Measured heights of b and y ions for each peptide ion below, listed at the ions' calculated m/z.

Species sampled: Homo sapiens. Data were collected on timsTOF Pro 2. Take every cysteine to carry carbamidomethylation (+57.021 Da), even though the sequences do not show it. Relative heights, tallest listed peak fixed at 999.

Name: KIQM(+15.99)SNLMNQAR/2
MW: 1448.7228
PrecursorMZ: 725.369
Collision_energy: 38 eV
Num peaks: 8
374.215 601 y3
488.258 980 y4
718.355 842 b6
846.425 351 y7
933.457 416 y8
1076.523 500 b9
1080.492 999 y9
1208.551 351 y10

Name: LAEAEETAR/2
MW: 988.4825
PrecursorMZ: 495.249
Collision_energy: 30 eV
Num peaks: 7
314.171 619 b3
347.204 999 y3
476.246 771 y4
605.289 809 y5
676.326 676 y6
805.369 923 y7
876.406 428 y8

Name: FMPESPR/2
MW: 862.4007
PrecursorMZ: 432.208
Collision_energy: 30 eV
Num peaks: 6
272.172 226 y2
279.116 216 b2
359.204 486 y3
488.246 613 y4
585.299 999 y5
716.340 127 y6

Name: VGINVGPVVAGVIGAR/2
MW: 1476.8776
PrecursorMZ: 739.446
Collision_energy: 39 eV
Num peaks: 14
270.181 606 b3
303.178 507 y3
384.224 521 b4
416.262 407 y4
483.293 500 b5
572.352 999 y6
643.389 799 y7
742.457 485 y8
906.541 371 b10
938.578 535 y10
995.600 549 y11
1062.631 357 b12
1094.668 414 y12
1208.711 178 y13

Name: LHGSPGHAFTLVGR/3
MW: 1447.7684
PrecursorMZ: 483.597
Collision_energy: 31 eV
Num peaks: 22
251.150 410 b2
308.172 371 b3
331.209 554 y3
343.672 380 b7++
395.204 388 b4
444.293 135 y4
450.756 541 y8++
479.267 454 y9++
527.793 532 y10++
545.341 894 y5
549.278 685 b6
571.309 807 y11++
599.820 297 y12++
668.349 428 y13++
686.337 153 b7
692.409 567 y6
757.374 140 b8
763.446 999 y7
900.505 105 y8
957.526 201 y9
1054.579 397 y10
1198.633 227 y12

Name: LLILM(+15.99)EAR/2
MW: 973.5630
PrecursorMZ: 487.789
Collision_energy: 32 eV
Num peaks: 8
227.175 686 b2
246.156 706 y2
340.259 559 b3
375.199 480 y3
522.234 659 y4
635.318 999 y5
748.402 566 y6
861.486 393 y7

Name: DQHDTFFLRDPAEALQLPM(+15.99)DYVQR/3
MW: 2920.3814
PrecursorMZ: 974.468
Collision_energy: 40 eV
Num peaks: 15
381.152 351 b3
496.179 999 b4
565.309 340 y4
580.778 468 b9++
583.287 574 y9++
744.295 213 b6
786.857 298 b13++
822.376 414 b14++
827.372 377 y6
891.363 250 b7
924.424 308 y7
942.947 574 b16++
999.489 367 b17++
1004.447 292 b8
1165.567 229 y9